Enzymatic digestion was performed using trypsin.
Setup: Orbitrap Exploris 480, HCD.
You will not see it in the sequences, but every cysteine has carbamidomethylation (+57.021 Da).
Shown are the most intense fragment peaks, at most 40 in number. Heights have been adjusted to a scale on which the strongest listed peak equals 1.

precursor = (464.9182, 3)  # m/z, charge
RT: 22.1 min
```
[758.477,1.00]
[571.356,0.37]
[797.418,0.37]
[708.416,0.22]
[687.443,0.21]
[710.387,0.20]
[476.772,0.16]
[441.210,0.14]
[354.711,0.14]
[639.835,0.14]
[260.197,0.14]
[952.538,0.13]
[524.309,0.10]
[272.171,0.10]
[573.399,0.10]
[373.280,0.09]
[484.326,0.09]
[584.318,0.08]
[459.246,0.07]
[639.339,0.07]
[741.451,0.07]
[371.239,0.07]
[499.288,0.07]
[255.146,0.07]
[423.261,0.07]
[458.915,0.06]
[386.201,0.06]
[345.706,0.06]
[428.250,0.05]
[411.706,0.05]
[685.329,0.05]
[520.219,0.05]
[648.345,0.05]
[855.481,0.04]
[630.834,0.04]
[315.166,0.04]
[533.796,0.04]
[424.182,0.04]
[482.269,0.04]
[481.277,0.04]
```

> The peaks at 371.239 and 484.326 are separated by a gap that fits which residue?
The difference is 113.087, which corresponds to leucine or isoleucine (L/I), residue mass 113.084.

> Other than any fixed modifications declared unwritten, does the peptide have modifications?
No, nothing to report.

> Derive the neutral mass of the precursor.
First m/z − 1.00728, then × 3: 1391.733 Da.

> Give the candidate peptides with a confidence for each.
* PQTNPFHSLVPR (0.99)

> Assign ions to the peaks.
272.17 y2
371.24 y3
484.33 y4
571.36 y5
708.42 y6
354.71 y6^2
855.48 y7
428.25 y7^2
952.54 y8
476.77 y8^2
533.80 y9^2
584.32 y10^2
648.35 y11^2
441.21 b4
685.33 b6
255.15 y2-17
345.71 y6-18^2
639.34 y11-18^2
639.84 y11-17^2
424.18 b4-17
458.92 precursor-18^3
459.25 precursor-17^3

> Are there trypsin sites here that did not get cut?
None present.

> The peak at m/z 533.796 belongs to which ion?
The peak at m/z 533.796 is the ion y9^2, which here means the last 9 residues (NPFHSLVPR), charge 2+.